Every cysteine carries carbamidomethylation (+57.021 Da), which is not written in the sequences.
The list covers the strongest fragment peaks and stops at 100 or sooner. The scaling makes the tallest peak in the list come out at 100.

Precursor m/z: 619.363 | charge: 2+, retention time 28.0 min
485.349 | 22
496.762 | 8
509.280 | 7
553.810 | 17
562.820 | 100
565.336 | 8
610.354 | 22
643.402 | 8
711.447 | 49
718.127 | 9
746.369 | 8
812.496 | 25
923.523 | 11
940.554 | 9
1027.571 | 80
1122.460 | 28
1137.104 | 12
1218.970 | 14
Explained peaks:
y4	485.35
y6 +PE	711.45
y7 +T	812.50
y8 +Q	940.55
y10++ +PS	562.82
y8-NH3	923.52
y10-H2O++	553.81
b5-H2O	509.28
prec-H2O++	610.35
internal PEPLK	565.34
Match: LPSQTPEPLKK (high)
Modified residues: none; Molecular formula: C56H96N14O17; Intensity explained: 62%; Bonds covered: 5 of 10; Specificity: one end was not made by the enzyme; Stretches of unproven order: P2-S3, P6-E7, P8-K11

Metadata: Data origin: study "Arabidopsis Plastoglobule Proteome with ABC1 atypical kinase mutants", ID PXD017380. The biological source of the sample is Arabidopsis thaliana. Recorded for this sample: strain: Col-0; time: 2.5 weeks growth; medium: soil, 16 hour photoperiod. Proteins were proteolysed with trypsin. Source instrument: Q Exactive.